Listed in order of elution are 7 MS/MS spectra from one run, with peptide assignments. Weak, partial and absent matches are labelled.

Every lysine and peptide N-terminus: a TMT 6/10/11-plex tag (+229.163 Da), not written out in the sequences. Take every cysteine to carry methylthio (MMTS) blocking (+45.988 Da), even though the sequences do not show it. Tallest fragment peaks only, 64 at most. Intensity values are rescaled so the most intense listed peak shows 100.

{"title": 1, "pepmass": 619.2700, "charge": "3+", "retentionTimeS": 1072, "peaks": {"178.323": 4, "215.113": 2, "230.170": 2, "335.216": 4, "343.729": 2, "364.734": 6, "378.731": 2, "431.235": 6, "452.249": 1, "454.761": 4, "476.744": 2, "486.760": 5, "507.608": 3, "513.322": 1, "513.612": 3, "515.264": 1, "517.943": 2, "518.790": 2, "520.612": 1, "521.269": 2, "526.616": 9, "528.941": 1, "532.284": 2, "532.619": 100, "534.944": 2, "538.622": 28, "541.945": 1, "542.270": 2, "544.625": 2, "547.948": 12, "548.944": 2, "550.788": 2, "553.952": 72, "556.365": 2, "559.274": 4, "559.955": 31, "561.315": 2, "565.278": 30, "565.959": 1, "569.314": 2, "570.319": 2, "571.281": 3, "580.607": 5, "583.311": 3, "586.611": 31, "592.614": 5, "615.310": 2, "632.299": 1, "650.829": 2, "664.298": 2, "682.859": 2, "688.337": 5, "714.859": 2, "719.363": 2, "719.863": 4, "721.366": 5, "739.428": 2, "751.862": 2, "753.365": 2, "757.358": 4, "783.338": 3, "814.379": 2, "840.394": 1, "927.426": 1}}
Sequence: T[Phospho]LSRSM[Oxidation]S[Phospho]QEAQRG - 45%; TLS[Phospho]RSM[Oxidation]S[Phospho]QEAQRG - 35%; something else - 20%
Ion assignments for the first candidate: 431.235 y4, 688.337 y6, 215.113 y2-NH3, 542.270 y5-H2O, 757.358 y7-H3PO4, 513.322 b3-H3PO4, 335.216 b4-H3PO4^2+, 378.731 b5-H3PO4^2+, 452.249 b6-H3PO4^2+, 664.298 b9-H3PO4^2+, 583.311 a3, 586.611 prec-H3PO4^3+, 230.170 intact tag

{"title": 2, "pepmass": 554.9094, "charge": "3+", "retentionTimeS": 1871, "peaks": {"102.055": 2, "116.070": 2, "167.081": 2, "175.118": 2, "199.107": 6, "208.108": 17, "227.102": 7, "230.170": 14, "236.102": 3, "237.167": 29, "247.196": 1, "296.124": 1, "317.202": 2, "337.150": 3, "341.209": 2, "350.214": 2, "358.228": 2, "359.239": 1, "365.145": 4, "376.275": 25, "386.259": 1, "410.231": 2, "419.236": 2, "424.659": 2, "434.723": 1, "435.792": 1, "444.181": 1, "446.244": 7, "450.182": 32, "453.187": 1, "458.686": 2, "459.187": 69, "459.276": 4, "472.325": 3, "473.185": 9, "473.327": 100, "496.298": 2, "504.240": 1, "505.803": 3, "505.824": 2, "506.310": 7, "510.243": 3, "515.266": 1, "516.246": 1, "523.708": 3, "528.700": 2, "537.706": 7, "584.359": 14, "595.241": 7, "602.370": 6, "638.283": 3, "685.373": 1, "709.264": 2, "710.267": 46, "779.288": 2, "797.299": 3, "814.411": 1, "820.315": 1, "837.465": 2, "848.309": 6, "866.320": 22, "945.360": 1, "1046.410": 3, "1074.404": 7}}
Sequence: SECDSS[Phospho]PEPK - 98%
Order not shown by the fragments: none
Ion assignments: 376.275 y1, 473.327 y2, 237.167 y2^2+, 602.370 y3, 350.214 y4^2+, 317.202 b1, 446.244 b2, 595.241 b3, 710.267 b4, 797.299 b5, 584.359 y3-H2O, 341.209 y4-H2O^2+, 779.288 b5-H2O, 866.320 b6-H3PO4, 199.107 int PE-CO, 227.102 int PE, 102.055 immonium E, 230.170 intact tag

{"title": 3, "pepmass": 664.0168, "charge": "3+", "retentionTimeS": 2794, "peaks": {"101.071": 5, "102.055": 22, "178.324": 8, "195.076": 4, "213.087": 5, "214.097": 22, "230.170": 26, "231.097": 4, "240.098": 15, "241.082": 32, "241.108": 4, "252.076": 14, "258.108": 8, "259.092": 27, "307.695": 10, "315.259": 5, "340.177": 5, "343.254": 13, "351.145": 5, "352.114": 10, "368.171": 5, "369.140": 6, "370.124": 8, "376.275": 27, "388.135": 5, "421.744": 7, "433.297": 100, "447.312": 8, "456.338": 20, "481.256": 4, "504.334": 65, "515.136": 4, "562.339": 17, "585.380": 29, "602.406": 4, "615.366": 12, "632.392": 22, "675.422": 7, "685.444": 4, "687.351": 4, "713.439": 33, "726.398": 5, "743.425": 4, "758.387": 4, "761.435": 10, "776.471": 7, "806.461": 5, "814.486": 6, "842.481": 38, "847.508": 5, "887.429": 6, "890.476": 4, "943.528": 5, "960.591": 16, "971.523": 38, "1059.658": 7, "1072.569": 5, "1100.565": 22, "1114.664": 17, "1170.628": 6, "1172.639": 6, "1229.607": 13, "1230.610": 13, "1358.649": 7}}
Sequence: ILEQEEEEEQAGK - 99%
Order not shown by the fragments: none
Ion assignments: 376.275 y1, 433.297 y2, 504.334 y3, 632.392 y4, 761.435 y5, 890.476 y6, 343.254 b1, 456.338 b2, 585.380 b3, 713.439 b4, 842.481 b5, 971.523 b6, 1100.565 b7, 1229.607 b8, 1358.649 b9, 615.366 y4-NH3, 743.425 y5-H2O, 315.259 a1, 685.444 a4, 814.486 a5, 943.528 a6, 1072.569 a7, 231.097 int EE-CO, 240.098 int EQ-H2O, 241.082 int EE-H2O, 258.108 int EQ, 259.092 int EE, 370.124 int EEE-H2O, 388.135 int EEE, 101.071 immonium Q, 102.055 immonium E, 230.170 intact tag, 1230.610 b8 isotope

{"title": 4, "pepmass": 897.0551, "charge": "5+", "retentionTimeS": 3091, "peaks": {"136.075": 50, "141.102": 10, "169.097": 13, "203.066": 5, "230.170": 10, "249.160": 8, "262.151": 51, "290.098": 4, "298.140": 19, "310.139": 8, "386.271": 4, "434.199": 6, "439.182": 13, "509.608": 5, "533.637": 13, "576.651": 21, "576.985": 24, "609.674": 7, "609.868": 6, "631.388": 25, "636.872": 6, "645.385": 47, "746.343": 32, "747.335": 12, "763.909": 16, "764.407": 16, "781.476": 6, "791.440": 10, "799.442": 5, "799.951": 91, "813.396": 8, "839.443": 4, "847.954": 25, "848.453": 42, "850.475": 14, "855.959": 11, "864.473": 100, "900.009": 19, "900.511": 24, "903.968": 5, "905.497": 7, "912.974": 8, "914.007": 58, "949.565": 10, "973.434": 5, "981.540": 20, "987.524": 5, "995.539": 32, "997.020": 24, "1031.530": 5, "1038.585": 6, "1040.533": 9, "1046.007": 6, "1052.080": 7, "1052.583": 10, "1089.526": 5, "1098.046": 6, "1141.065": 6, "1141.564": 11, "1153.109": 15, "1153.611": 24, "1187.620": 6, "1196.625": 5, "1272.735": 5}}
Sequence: RGPARPSLPGAPPDEVYLSDSPAEPAPVKTGS[Phospho]PSQGDSR - 80%; RGPARPSLPGAPPDEVYLSDSPAEPAPVKT[Phospho]GSPSQGDSR - 5%
Ion assignments for the first candidate: 262.151 y2, 434.199 y4, 746.343 y7, 386.271 b1, 609.868 b10^2+, 645.385 b11^2+, 799.951 b14^2+, 533.637 b14^3+, 864.473 b15^2+, 576.651 b15^3+, 914.007 b16^2+, 609.674 b16^3+, 995.539 b17^2+, 1052.080 b18^2+, 1153.109 b20^2+, 1196.625 b21^2+, 973.434 y10-H3PO4, 763.909 y13-H3PO4^2+, 847.954 y15-H3PO4^2+, 1141.065 y21-H3PO4^2+, 1272.735 b11-NH3, 636.872 b11-NH3^2+, 791.440 b14-NH3^2+, 855.959 b15-NH3^2+, 905.497 b16-NH3^2+, 1187.620 b21-H2O^2+, 141.102 int PA-CO, 169.097 int PA, 203.066 int SD, 290.098 int SDS, 298.140 int PAE, 310.139 int PPD, 439.182 int PPDE, 136.075 immonium Y, 230.170 intact tag, 576.985 b15^3+ isotope, 764.407 y13-H3PO4^2+ isotope, 848.453 y15-H3PO4^2+ isotope, 1052.583 b18^2+ isotope, 1141.564 y21-H3PO4^2+ isotope, 1153.611 b20^2+ isotope

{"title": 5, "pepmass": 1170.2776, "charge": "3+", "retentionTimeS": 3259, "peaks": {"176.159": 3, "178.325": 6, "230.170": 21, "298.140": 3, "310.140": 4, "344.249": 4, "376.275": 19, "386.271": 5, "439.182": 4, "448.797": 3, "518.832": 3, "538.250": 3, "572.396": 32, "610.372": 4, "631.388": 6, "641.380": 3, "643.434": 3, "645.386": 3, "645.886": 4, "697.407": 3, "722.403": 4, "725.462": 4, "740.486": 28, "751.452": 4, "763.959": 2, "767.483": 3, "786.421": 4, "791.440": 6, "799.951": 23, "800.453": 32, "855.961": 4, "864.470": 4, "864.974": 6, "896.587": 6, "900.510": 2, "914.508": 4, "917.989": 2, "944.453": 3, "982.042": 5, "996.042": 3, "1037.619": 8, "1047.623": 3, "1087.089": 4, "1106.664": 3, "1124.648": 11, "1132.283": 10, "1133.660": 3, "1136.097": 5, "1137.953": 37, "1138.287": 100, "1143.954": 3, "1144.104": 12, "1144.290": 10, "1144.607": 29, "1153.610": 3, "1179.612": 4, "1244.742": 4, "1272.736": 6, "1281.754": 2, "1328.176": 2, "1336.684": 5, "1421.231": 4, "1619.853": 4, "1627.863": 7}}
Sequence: RGPARPSLPGAPPDEVYLS[Phospho]DSPAEPAPVK - 85%; something else - 15%
Order not shown by the fragments: G2-R5, P6-A11, P12-D14, V16-D20, P22-E24, P27-V28
Ion assignments: 376.275 y1, 572.396 y3, 643.434 y4, 740.486 y5, 1037.619 y8, 1124.648 y9, 386.271 b1, 767.483 b5, 645.386 b11^2+, 799.951 b14^2+, 864.470 b15^2+, 1047.623 b8-NH3, 1272.736 b11-NH3, 791.440 b14-NH3^2+, 855.961 b15-NH3^2+, 1144.104 b20-H3PO4^2+, 298.140 int PAE, 310.140 int PPD, 439.182 int PPDE, 538.250 int PPDEV, 230.170 intact tag, 645.886 b11^2+ isotope, 800.453 b14^2+ isotope, 864.974 b15^2+ isotope, 1144.607 b20-H3PO4^2+ isotope

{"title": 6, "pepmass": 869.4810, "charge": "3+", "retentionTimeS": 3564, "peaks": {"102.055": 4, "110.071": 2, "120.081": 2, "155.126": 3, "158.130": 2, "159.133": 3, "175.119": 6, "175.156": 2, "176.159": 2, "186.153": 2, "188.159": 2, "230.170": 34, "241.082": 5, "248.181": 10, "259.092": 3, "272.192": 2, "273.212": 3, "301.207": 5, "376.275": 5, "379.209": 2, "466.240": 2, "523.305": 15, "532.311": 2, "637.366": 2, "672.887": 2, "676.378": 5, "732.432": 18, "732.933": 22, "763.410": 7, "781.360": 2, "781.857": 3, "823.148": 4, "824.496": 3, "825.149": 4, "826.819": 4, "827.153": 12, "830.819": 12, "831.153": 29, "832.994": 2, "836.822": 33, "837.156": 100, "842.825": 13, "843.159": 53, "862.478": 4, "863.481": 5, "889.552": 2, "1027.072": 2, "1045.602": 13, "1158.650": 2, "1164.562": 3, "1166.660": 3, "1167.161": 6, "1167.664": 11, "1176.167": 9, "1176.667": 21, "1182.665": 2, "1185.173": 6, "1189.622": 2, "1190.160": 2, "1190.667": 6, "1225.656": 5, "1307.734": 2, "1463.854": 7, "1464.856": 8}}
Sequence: ASSGKSS[Phospho]PFKVSPLSFGR - 95%
Order not shown by the fragments: S2-K5, S6-S7, P8-K10, P13-L14, F16-G17
Ion assignments: 175.119 y1, 379.209 y3, 466.240 y4, 676.378 y6, 763.410 y7, 862.478 y8, 1463.854 y11, 732.432 y11^2+, 301.207 b1, 889.552 b5, 1045.602 b7-H3PO4, 523.305 b7-H3PO4^2+, 1167.664 b17-H3PO4^2+, 273.212 a1, 836.822 prec-H3PO4^3+, 863.481 prec-H2O^3+, 120.081 immonium F, 230.170 intact tag, 732.933 y11^2+ isotope, 1464.856 y11 isotope

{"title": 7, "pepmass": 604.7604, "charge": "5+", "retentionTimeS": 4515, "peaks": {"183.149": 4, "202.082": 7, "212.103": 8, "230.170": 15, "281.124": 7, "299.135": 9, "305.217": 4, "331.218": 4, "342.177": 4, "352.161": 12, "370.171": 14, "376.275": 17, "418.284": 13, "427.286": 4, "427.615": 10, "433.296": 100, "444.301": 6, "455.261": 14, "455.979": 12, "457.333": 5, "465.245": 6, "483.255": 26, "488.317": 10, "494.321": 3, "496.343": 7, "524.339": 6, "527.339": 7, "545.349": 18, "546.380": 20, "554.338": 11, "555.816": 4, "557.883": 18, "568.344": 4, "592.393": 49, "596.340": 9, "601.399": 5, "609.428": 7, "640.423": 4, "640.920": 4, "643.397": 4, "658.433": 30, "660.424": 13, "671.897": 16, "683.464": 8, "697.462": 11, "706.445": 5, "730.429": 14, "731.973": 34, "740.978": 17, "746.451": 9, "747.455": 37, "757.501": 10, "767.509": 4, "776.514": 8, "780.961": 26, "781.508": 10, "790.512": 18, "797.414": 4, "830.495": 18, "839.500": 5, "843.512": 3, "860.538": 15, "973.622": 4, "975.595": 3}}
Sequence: TITLVKS[Phospho]PISVPGGSALISNLGK - 99%
Order not shown by the fragments: S7-I9, S10-V11, P12-A16
Ion assignments: 376.275 y1, 433.296 y2, 546.380 y3, 660.424 y4, 747.455 y5, 860.538 y6, 973.622 y7, 671.897 y12^2+, 331.218 b1, 444.301 b2, 545.349 b3, 658.433 b4, 757.501 b5, 557.883 b6^2+, 746.451 b9^2+, 839.500 b11^2+, 643.397 y4-NH3, 730.429 y5-NH3, 843.512 y6-NH3, 527.339 b3-H2O, 640.423 b4-H2O, 592.393 b7-H3PO4^2+, 640.920 b8-H3PO4^2+, 697.462 b9-H3PO4^2+, 740.978 b10-H3PO4^2+, 780.961 b10-H2O^2+, 790.512 b11-H3PO4^2+, 830.495 b11-H2O^2+, 202.082 int SN, 212.103 int PGG, 299.135 int PGGS, 370.171 int PGGSA, 457.333 int VK, 483.255 int PGGSAL, 230.170 intact tag

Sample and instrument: The sample was taken from Mus musculus. Recorded for this sample: strain: C57BL/6J; material: quadriceps muscle; extract: TiO2 phosphopeptide enrichment (acetyl-lysine flow-through); sex: female; mixed groups: young, aged, aged + Corylin, pooled reference. Proteolysis: trypsin. Tandem mass spectra were obtained on Orbitrap Fusion Lumos.